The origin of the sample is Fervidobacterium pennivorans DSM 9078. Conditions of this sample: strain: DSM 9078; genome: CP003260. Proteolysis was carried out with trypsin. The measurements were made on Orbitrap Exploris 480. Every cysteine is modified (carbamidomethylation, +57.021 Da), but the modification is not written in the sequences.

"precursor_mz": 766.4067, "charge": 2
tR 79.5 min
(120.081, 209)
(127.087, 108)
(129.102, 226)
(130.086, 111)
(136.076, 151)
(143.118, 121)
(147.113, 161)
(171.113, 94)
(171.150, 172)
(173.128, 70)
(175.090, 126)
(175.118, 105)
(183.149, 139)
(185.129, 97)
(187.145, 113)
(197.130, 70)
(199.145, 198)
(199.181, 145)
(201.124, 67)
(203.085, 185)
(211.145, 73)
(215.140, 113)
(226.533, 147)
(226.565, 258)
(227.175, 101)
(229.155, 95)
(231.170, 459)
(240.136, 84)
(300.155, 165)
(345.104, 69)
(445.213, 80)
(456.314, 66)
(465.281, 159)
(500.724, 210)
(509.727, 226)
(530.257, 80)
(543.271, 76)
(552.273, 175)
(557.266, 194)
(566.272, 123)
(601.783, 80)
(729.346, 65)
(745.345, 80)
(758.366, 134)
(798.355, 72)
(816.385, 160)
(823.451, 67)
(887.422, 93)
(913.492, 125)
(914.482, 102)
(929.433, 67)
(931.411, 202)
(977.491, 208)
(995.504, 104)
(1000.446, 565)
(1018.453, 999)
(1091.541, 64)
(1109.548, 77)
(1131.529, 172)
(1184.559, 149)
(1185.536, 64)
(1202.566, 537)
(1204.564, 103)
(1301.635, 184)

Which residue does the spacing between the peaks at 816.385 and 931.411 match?
A gap of 115.026 fits aspartate (D), residue mass 115.027.

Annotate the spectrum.
143.118 = int(AV-CO); 171.113 = int(AV); 171.150 = int(VV-CO); 173.128 = int(SI-CO); 175.090 = a2; 185.129 = int(IA); 199.145 = int(VV); 201.124 = int(SI); 203.085 = b2; 231.170 = y2; 445.213 = b4; 500.724 = b10-H2O²⁺; 509.727 = b10²⁺; 557.266 = b11-H2O²⁺; 566.272 = b11²⁺; 601.783 = b12²⁺; 745.345 = b7; 816.385 = b8; 931.411 = b9; 1000.446 = b10-H2O; 1018.453 = b10; 1131.529 = b11; 1184.559 = b12-H2O; 1185.536 = b12-NH3; 1202.566 = b12; 1301.635 = b13

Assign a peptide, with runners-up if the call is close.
{"AMLEKGDADSIAVVL": "99%"}

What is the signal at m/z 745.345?
The signal at m/z 745.345 is annotated b7: the first 7 residues (AMLEKGD), charge 1+.

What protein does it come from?
ABC-type dipeptide transport system, periplasmic component (Ferpe_0761, H9UBI5), residues 300 to 314.

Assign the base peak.
The ion at m/z 1018.453 is b10, corresponding to the first 10 residues (AMLEKGDADS), charge 1+.

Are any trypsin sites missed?
The chain stayed uncut after K5, which makes 1.